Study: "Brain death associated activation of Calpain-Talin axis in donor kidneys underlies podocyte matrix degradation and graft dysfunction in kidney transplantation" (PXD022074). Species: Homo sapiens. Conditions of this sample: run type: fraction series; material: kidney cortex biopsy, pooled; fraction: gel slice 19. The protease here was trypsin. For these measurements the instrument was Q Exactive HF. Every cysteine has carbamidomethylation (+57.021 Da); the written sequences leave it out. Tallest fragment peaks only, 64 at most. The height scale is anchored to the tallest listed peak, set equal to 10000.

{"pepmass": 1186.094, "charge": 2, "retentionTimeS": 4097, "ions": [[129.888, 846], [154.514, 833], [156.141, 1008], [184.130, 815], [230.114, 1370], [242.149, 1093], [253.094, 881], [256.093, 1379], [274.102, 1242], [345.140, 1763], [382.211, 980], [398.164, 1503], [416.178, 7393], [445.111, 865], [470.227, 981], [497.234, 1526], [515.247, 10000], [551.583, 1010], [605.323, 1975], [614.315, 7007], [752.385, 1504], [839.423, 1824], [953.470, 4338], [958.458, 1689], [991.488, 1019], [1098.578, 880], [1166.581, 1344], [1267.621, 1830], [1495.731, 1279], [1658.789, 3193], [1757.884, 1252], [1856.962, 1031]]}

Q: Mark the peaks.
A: 230.11 -> internal QT, 242.15 -> internal AAV, 256.09 -> b3-H2O, 274.10 -> b3, 345.14 -> b4, 398.16 -> b5-H2O, 416.18 -> b5, 497.23 -> b6-H2O, 515.25 -> b6, 605.32 -> y5, 614.32 -> b7, 752.39 -> y6, 839.42 -> y7, 953.47 -> y8, 991.49 -> b10, 1166.58 -> y10, 1267.62 -> y11, 1495.73 -> y13, 1658.79 -> y14, 1757.88 -> y15, 1856.96 -> y16

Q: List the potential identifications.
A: DSAAAVVVYDITNVNSFQQTTK [almost certain]